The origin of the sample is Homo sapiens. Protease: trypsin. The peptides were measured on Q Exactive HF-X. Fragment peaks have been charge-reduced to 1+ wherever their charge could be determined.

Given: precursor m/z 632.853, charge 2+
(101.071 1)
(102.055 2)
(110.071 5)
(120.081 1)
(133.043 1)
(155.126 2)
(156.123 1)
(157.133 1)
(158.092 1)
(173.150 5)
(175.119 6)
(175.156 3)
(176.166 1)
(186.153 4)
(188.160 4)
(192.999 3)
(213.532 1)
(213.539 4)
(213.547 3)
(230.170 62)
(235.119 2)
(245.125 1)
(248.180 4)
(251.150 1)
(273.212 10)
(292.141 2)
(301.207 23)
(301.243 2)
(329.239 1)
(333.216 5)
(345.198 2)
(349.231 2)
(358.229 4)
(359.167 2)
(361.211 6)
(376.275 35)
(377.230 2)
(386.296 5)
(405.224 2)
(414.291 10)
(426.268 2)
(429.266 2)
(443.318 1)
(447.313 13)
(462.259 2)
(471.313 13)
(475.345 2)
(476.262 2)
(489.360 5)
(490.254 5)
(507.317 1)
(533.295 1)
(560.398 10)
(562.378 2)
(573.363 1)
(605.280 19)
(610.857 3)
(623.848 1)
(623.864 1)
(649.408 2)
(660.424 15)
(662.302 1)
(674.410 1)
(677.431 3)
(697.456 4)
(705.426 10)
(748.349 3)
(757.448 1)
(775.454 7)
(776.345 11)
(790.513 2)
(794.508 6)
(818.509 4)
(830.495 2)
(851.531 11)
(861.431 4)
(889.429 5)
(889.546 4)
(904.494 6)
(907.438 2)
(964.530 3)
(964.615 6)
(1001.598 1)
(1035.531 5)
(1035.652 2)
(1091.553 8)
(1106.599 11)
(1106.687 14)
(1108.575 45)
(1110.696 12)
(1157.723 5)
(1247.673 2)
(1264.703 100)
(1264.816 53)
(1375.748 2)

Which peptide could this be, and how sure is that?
{"(+229.16)-MEDGNIK(+229.16)": "99%"}

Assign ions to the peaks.
376.275 is y1; 489.360 is y2; 660.424 is y4; 775.454 is y5; 904.494 is y6; 361.211 is b1; 490.254 is b2; 605.280 is b3; 662.302 is b4; 776.345 is b5; 889.429 is b6; 757.448 is y5-H2O; 333.216 is a1; 462.259 is a2; 748.349 is a5; 861.431 is a6; 623.848 is precursor-H2O^2+; 1264.703 is precursor; 102.055 is imm E; 230.170 is intact tag

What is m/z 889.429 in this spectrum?
What appears at m/z 889.429 is b6, namely the first 6 residues (MEDGNI), charge 1+.

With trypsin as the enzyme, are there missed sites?
There are none.

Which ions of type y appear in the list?
y1, y2, y4, y5 and y6.

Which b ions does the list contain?
b1, b2, b3, b4, b5 and b6.